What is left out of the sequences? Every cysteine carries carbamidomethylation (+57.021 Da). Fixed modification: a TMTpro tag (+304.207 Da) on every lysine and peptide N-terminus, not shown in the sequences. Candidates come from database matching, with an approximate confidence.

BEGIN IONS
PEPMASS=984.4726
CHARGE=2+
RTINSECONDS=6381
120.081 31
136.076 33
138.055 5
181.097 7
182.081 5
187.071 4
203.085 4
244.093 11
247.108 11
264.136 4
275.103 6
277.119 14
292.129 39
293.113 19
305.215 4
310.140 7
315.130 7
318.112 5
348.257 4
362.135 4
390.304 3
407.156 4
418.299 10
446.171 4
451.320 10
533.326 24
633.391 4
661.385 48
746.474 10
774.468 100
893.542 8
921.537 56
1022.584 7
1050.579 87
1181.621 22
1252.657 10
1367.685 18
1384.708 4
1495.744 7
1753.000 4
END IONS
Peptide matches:
1. LDQLFEMADQYQY (secure, 99%)
Modified residues: only the fixed ones; Calculated monoisotopic mass: 1966.9307 Da; Matched intensity: 91%; Cleavages seen: 12 of 12; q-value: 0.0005; From protein: 2',3'-cyclic-nucleotide 3'-phosphodiesterase (Cnp, P13233); Taxon: Rattus norvegicus; Neutral mass: 1966.931 Da; Termini: one end was not made by the enzyme; Residues whose order the peaks leave open: none
Ions assigned: [(120.081, "imm. F"), (136.076, "imm. Y"), (182.081, "y1"), (187.071, "internal-AD"), (203.085, "internal-MA"), (244.093, "internal-DQ"), (277.119, "internal-FE"), (292.129, "y2-H2O"), (293.113, "y2-NH3"), (305.215, "whole tag"), (310.140, "y2"), (315.130, "internal-ADQ"), (318.112, "internal-MAD"), (390.304, "a1"), (407.156, "internal-DQY"), (418.299, "b1"), (446.171, "internal-MADQ"), (533.326, "b2"), (633.391, "a3"), (661.385, "b3"), (746.474, "a4"), (774.468, "b4"), (893.542, "a5"), (921.537, "b5"), (1022.584, "a6"), (1050.579, "b6"), (1181.621, "b7"), (1252.657, "b8"), (1367.685, "b9"), (1495.744, "b10")]

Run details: This one is from Rattus norvegicus. The proteins had been digested by trypsin. Mass spectrometer used: Q Exactive HF.